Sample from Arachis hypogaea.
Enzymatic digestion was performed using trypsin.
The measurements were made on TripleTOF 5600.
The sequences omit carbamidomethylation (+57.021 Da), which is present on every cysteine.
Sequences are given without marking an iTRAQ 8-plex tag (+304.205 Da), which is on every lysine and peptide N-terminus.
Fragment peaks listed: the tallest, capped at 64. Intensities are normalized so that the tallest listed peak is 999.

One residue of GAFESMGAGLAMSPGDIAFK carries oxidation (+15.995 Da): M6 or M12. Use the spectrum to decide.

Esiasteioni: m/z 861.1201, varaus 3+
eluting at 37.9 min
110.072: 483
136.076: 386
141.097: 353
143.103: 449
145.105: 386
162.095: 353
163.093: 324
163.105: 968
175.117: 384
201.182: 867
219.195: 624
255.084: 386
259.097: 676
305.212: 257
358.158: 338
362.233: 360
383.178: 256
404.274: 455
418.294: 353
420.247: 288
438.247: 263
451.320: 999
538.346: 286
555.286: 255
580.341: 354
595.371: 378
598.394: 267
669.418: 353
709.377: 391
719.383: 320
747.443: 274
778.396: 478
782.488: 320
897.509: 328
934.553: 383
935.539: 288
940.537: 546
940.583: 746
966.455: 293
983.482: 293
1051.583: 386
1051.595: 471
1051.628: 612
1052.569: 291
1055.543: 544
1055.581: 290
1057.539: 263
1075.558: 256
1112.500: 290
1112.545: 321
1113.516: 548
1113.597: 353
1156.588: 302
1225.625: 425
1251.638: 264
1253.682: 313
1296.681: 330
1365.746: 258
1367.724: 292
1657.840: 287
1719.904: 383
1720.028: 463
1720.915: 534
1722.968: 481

Modification site M12, peptide GAFESMGAGLAM[Oxidation]SPGDIAFK. A modification at M12 accounts for b9 at 1112.545, b10 at 1225.625 and b11 at 1296.681, whereas one at M6 does not.

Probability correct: 0.99
Fragment ions:
cleaved tag: 305.21
b1: 362.23
y1: 451.32
b3: 580.34
y2: 598.39
y3: 669.42
b4: 709.38
b5-H2O: 778.40
b7-H2O: 966.46
y7: 1051.60
b9: 1112.55
b10: 1225.63
b11: 1296.68